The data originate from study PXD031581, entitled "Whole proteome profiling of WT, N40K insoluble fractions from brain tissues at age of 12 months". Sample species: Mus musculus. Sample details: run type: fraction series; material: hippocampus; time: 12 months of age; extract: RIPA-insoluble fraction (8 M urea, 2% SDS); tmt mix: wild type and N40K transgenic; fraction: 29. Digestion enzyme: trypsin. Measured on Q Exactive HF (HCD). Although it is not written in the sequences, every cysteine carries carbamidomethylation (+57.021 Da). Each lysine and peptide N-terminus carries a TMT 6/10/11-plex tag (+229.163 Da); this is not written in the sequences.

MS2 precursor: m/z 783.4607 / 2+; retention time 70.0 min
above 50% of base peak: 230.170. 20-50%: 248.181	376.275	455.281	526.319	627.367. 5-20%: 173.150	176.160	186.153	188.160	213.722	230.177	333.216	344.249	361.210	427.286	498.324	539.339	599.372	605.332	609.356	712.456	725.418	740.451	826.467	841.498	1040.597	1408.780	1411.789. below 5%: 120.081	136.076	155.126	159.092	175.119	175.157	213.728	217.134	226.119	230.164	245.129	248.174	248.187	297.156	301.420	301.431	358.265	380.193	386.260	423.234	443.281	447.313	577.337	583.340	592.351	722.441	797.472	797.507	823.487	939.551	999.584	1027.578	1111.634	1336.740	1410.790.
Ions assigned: 230.17 is tag ion, 376.28 is y1, 627.37 is b4, 455.28 is b2, 526.32 is b3, 539.34 is y2, 841.50 is b6, 826.47 is y4, 740.45 is b5, 725.42 is y3, 427.29 is a2, 599.37 is a4, 498.32 is a3, 712.46 is a5, 609.36 is b4-H2O, 1040.60 is y6, 823.49 is b6-H2O, 159.09 is imm. W, 939.55 is y5, 1111.63 is y7, 722.44 is b5-H2O, 1027.58 is b7, 136.08 is imm. Y, 999.58 is a7, 358.27 is y1-H2O
Top hit: PQATITWYK
Conf.: 99%
Modifications: only the fixed ones
Molecular formula: C69[13C]8H118N14[15N]2O18
Calculated monoisotopic mass: 1564.9019 Da
Cleavages seen: 7 of 8
Protein's organism: Mus musculus
Observed mass: 1564.907 Da
Order not fixed by the main ion series: P1-Q2